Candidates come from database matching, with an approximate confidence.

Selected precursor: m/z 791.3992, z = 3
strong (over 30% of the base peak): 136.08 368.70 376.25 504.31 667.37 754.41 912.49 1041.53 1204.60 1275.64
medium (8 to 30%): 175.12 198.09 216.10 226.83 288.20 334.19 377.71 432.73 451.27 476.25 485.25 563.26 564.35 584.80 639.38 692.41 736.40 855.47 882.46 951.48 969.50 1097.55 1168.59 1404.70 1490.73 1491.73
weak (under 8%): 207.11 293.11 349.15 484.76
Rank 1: [TMTpro]-AQYSQSQAYEGYQLYLR
Assignment confidence: 0.99
PTMs: a TMTpro tag on the N-terminus
Molecular formula: C101[13C]7H159N25[15N]2O33
Precursor mass error: -0.5 ppm
Explained intensity: 81%
Bonds covered: 16 of 16
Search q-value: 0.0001
From protein: Adventurous gliding motility protein U (B9G79_14345, A0A1Z3NB59)
Protein's organism: Bdellovibrio bacteriovorus
Neutral mass: 2371.176 Da
Order not fixed by the main ion series: none
Peak identities:
175.12	y1
288.20	y2
451.27	y3
564.35	y4
692.41	y5
855.47	y6
912.49	y7
1041.53	y8
1204.60	y9
1275.64	y10
1490.73	y12
376.25	b1
504.31	b2
667.37	b3
754.41	b4
882.46	b5
969.50	b6
1097.55	b7
1168.59	b8
736.40	b4-H2O
951.48	b6-H2O
639.38	a3
198.09	SQ-H2O internal
216.10	SQ internal
293.11	YE internal
349.15	GYQ internal
136.08	Imm-Y
1491.73	y12 iso1

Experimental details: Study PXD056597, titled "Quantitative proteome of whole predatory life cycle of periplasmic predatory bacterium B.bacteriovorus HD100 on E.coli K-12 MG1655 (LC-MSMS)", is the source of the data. Species: Bdellovibrio bacteriovorus HD100. Experimental condition: strain: HD100 and K-12 MG1655; material: cell pellet; genotype: wild type; medium: Ca/HEPES buffer. The digesting enzyme was trypsin. Acquisition was done on Orbitrap Fusion Lumos.